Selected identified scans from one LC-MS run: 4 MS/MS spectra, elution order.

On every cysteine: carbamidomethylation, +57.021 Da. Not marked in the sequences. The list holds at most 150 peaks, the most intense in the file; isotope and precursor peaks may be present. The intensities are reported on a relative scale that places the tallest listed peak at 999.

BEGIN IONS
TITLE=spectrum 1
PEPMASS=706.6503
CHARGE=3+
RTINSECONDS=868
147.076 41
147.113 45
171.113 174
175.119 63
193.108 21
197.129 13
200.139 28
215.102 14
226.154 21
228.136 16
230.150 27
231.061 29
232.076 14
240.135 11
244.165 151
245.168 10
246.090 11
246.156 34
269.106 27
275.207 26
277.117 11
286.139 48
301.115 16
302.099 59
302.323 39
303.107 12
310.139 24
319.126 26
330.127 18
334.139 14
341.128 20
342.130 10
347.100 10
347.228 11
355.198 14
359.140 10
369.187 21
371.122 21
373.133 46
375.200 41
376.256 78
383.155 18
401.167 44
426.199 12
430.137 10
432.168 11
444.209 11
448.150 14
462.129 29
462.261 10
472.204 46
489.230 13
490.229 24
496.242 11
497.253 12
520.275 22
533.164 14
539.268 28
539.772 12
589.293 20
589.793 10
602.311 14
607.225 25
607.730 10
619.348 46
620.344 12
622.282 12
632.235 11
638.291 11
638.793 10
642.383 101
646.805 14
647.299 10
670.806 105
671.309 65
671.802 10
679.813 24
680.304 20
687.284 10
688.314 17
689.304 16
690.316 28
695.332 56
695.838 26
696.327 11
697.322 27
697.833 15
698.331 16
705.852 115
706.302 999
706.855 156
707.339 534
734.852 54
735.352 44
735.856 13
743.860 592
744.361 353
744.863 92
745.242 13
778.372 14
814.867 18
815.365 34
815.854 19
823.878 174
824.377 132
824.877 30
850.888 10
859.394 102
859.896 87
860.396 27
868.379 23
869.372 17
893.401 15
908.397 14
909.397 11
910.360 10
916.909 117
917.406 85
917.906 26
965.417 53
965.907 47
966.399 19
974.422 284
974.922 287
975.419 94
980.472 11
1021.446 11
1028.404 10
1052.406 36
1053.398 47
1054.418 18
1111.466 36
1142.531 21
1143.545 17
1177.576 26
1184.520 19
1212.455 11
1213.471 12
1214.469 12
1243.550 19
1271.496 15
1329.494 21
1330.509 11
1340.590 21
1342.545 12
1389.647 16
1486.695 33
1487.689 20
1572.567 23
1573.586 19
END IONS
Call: AVDDACPPDASREDQDTKK, 0.99
Chemical formula: C84H136N26O36S
Annotation: 147.113 is y1, 171.113 is b2, 215.102 is internal VD, 230.150 is internal TK, 231.061 is internal DD, 232.076 is internal AC, 275.207 is y2, 286.139 is b3, 302.099 is internal DDA, 310.139 is internal PPD, 330.127 is internal VDD, 347.100 is internal DAC, 373.133 is internal EDQ, 376.256 is y3, 383.155 is b4-H2O, 401.167 is b4, 444.209 is a5, 462.129 is internal DDAC, 472.204 is b5, 589.293 is y10++, 589.793 is y10++ iso1, 602.311 is y5-NH3, 619.348 is y5, 632.235 is b6, 638.291 is y11-NH3++, 638.793 is y11-NH3++ iso1, 646.805 is y11++, 695.332 is y12++, 695.838 is y12++ iso1, 734.852 is y13-H2O++, 735.352 is y13-H2O++ iso1, 735.856 is y13-H2O++ iso2, 743.860 is y13++, 744.361 is y13++ iso1, 744.863 is y13++ iso2, 814.867 is y14-H2O++, 815.365 is y14-NH3++, 823.878 is y14++, 824.377 is y14++ iso1, 824.877 is y14++ iso2, 850.888 is y15-NH3++, 859.394 is y15++, 859.896 is y15++ iso1, 860.396 is y15++ iso2, 908.397 is y16-NH3++, 916.909 is y16++, 917.406 is y16++ iso1, 917.906 is y16++ iso2, 965.417 is y17-H2O++, 974.422 is y17++, 974.922 is y17++ iso1, 975.419 is y17++ iso2, 1177.576 is y10, 1389.647 is y12, 1486.695 is y13, 1487.689 is y13 iso1

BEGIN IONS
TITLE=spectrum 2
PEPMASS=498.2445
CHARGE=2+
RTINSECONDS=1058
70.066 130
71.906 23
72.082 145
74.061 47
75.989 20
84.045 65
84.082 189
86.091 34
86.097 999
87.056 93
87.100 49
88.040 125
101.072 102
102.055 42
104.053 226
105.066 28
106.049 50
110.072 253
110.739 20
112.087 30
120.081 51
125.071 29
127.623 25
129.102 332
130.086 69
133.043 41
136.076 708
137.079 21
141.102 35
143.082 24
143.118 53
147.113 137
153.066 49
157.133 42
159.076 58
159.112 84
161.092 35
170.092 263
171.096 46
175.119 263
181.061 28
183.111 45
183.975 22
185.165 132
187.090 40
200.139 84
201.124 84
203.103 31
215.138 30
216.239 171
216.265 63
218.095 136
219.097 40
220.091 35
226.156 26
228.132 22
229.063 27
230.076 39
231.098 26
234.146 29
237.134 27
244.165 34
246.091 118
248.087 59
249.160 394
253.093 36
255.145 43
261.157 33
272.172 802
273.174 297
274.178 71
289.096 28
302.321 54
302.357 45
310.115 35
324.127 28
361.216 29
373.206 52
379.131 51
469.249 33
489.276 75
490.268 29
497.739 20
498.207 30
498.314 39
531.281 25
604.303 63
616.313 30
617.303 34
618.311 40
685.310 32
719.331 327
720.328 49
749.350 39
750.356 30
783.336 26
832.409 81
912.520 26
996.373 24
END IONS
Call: YLDDQSVR, 0.99
Chemical formula: C42H66N12O16; Source protein: Trichohyalin (QR46_1353, A0A132NX12)
Annotation: 72.082 is imm V, 84.045 is imm Q-NH3, 86.097 is imm L/I, 87.100 is imm L/I iso1, 88.040 is imm D, 101.072 is imm Q, 112.087 is imm R-NH3, 136.076 is imm Y, 137.079 is imm Y iso1, 175.119 is y1, 249.160 is a2, 361.216 is y3, 489.276 is y4, 604.303 is y5, 719.331 is y6, 832.409 is y7

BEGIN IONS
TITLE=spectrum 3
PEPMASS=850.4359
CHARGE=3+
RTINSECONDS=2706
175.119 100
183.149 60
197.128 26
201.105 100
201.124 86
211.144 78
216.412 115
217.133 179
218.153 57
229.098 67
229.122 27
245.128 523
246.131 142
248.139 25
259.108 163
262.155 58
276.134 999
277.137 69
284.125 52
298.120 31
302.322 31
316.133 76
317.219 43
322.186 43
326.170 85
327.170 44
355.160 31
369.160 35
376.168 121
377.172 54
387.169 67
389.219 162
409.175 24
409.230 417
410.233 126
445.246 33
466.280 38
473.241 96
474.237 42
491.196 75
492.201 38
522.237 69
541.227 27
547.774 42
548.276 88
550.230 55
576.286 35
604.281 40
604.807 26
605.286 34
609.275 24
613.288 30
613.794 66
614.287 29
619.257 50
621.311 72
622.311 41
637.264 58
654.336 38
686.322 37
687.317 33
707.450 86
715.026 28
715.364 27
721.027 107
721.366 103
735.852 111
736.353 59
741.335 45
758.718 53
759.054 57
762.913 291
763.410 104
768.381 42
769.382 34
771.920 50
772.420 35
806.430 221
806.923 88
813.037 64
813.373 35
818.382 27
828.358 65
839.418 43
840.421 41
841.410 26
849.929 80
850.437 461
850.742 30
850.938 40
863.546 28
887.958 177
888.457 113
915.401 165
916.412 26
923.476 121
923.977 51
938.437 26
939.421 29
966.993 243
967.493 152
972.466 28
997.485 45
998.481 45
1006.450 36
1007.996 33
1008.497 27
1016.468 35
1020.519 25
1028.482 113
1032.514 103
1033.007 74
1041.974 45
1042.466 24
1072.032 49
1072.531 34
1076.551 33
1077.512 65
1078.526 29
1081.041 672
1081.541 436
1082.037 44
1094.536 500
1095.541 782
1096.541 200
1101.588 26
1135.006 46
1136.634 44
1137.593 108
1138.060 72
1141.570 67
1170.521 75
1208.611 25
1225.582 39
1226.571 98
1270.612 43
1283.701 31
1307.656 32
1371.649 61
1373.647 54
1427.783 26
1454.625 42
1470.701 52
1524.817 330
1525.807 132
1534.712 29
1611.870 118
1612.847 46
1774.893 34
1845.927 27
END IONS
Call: FQLPMSAYSPGSFSGERPPPVVAK, 0.99
Chemical formula: C117H177N29O33S
Annotation: 201.124 is y2-NH3, 218.153 is y2, 248.139 is a2, 259.108 is b2-NH3, 276.134 is b2, 277.137 is b2 iso1, 298.120 is internal PMS-H2O, 316.133 is internal PMS, 317.219 is y3, 387.169 is internal PMSA, 389.219 is b3, 409.175 is internal SAYS, 550.230 is internal PMSAY, 637.264 is internal PMSAYS, 707.450 is y7, 721.027 is y21+++, 721.366 is y21+++ iso1, 762.913 is y15++, 763.410 is y15++ iso1, 806.430 is y16++, 850.437 is prec+++, 863.546 is y8, 887.958 is y17++, 888.457 is y17++ iso1, 923.476 is y18++, 923.977 is y18++ iso1, 938.437 is b8, 966.993 is y19++, 967.493 is y19++ iso1, 1032.514 is y20++, 1033.007 is y20++ iso1, 1072.032 is y21-H2O++, 1072.531 is y21-H2O++ iso1, 1081.041 is y21++, 1081.541 is y21++ iso1, 1082.037 is y21++ iso2, 1136.634 is y11, 1137.593 is y22++, 1283.701 is y12, 1524.817 is y15, 1525.807 is y15 iso1, 1774.893 is y17, 1845.927 is y18

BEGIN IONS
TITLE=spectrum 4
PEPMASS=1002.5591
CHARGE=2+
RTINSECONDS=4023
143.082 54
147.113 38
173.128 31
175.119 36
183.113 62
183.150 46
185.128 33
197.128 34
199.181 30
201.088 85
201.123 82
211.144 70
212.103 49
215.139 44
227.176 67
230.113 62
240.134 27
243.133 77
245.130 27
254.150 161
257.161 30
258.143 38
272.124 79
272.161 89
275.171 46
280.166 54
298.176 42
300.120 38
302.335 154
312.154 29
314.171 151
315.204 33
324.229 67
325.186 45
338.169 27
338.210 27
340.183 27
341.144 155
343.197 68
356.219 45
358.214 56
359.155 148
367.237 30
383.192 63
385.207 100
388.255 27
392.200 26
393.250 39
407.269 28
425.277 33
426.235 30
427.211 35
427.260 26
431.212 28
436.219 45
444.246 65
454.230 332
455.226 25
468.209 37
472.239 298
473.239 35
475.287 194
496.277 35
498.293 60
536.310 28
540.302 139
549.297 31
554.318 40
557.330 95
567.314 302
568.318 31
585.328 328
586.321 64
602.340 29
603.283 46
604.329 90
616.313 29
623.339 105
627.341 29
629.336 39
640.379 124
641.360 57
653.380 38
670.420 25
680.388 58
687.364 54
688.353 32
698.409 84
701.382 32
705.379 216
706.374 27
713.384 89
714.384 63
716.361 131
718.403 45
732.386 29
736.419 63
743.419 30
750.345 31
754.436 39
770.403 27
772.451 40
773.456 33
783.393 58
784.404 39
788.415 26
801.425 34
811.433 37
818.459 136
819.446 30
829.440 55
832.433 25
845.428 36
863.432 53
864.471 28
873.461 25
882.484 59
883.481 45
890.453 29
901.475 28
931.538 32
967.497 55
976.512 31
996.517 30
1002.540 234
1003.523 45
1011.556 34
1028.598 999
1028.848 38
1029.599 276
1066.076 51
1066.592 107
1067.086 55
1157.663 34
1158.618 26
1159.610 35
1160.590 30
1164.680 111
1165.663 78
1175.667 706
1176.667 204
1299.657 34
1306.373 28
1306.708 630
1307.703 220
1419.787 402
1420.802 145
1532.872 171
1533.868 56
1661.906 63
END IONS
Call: LSAAELLMFPIITESLQK, 0.99
Chemical formula: C92H154N20O27S
Annotation: 143.082 is internal AA, 147.113 is y1, 173.128 is a2, 183.113 is b2-H2O, 183.150 is internal PI-CO, 197.128 is internal IT-H2O, 199.181 is internal LL-CO, 201.088 is internal AE, 201.123 is b2, 211.144 is internal PI, 212.103 is internal SAA-H2O, 215.139 is internal IT, 227.176 is internal LL, 230.113 is internal SAA, 243.133 is internal EL, 245.130 is internal LM, 254.150 is b3-H2O, 257.161 is y2-H2O, 258.143 is y2-NH3, 272.124 is internal AAE, 272.161 is b3, 275.171 is y2, 314.171 is internal AEL, 315.204 is a4, 324.229 is internal PII, 325.186 is b4-H2O, 343.197 is b4, 356.219 is internal ELL, 358.214 is internal LLM, 359.155 is internal SAAE, 385.207 is internal AAEL, 388.255 is y3, 392.200 is internal LMF, 425.277 is internal PIIT, 431.212 is internal ITES, 444.246 is a5, 454.230 is b5-H2O, 472.239 is b5, 473.239 is b5 iso1, 475.287 is y4, 554.318 is internal PIITE, 557.330 is a6, 567.314 is b6-H2O, 568.318 is b6-H2O iso1, 585.328 is b6, 586.321 is y5-H2O, 604.329 is y5, 680.388 is b7-H2O, 687.364 is y6-H2O, 688.353 is y6-NH3, 698.409 is b7, 705.379 is y6, 801.425 is y7-NH3, 811.433 is b8-H2O, 818.459 is y7, 829.440 is b8, 931.538 is y8, 976.512 is b9, 1028.598 is y9, 1029.599 is y9 iso1, 1157.663 is y10-H2O, 1175.667 is y10, 1176.667 is y10 iso1, 1306.708 is y11, 1307.703 is y11 iso1, 1419.787 is y12, 1532.872 is y13, 1533.868 is y13 iso1, 1661.906 is y14

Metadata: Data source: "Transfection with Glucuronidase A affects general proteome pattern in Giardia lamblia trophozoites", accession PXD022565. Source organism: Giardia duodenalis assemblage B. Recorded for this sample: strain: WBC6; material: trophozoites; genotype: wild type (untransfected); medium: modified TYI-S-33. Proteins were subjected to digestion with trypsin. MS instrument: Q Exactive HF | fragmentation: HCD.